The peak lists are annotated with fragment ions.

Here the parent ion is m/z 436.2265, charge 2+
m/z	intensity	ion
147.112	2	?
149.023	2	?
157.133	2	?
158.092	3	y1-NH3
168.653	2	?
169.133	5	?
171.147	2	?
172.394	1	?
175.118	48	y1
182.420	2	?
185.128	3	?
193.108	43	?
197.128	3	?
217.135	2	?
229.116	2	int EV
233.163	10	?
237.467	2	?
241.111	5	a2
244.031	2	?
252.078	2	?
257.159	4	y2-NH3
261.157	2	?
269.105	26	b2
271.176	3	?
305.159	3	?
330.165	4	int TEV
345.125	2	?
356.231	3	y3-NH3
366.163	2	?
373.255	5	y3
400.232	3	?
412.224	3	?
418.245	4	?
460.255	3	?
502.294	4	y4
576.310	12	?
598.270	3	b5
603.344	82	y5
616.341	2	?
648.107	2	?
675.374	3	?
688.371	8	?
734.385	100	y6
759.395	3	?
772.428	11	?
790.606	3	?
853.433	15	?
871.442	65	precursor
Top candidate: HMTEVVR - 0.99
Monoisotopic mass: 870.4382 Da; Intensity explained: 68%; Backbone bonds with an ion: 6 of 6; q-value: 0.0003; Protein: Cellular tumor antigen p53 (TP53, P04637); Organism: Homo sapiens; Neutral mass: 870.438 Da

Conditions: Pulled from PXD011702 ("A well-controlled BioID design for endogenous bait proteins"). The sample under study is from Homo sapiens. Recorded for this sample: strain: HCT116; material: cells; treatment: doxorubicin and biotin; dose: doxorubicin 1 µM; biotin 50 µM; time: 24 h; medium: McCoy's 5A with dialyzed FBS; extract: streptavidin enrichment of biotinylated proteins. The digest was prepared with trypsin. Spectrometer: Q Exactive. The peak lists were processed by MaxQuant, which moves fragments of known charge to their 1+ m/z.